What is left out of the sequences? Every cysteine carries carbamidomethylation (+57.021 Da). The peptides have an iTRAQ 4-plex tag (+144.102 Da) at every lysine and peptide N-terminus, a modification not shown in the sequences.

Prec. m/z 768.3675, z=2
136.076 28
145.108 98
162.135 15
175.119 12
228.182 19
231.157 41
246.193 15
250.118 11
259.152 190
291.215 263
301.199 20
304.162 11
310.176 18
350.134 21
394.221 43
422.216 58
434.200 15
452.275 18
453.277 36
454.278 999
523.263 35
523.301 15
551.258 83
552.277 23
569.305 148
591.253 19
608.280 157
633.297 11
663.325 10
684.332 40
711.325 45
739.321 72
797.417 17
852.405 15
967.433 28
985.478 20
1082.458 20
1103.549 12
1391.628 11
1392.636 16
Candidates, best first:
* NYEGMIDN(deam)YK: 99%
Modifications: deamidation on N8; Formula: C62[13C]6H102N14[15N]2O22S; Error: -0.8 ppm; Share of listed intensity explained: 90%; Cleavages seen: 9 of 9; Organism: Mus musculus; Neutral mass: 1534.720 Da
Peak labels:
Y immonium: 136.076
intact tag: 145.108
a1: 231.157
b1: 259.152
y1: 291.215
int(YEG): 350.134
a2: 394.221
b2: 422.216
y2: 454.278
a3: 523.263
b3: 551.258
y3-NH3: 552.277
y3: 569.305
b4-NH3: 591.253
b4: 608.280
y4: 684.332
a5: 711.325
b5: 739.321
y5: 797.417
b6: 852.405
b7: 967.433
y7: 985.478
b8: 1082.458

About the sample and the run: Biological source: Mus musculus. Conditions of this sample: material: sperm; itraq mix: Cmtm4 knockout and wild type. The proteins had been digested by trypsin. The peptides were measured on Q Exactive.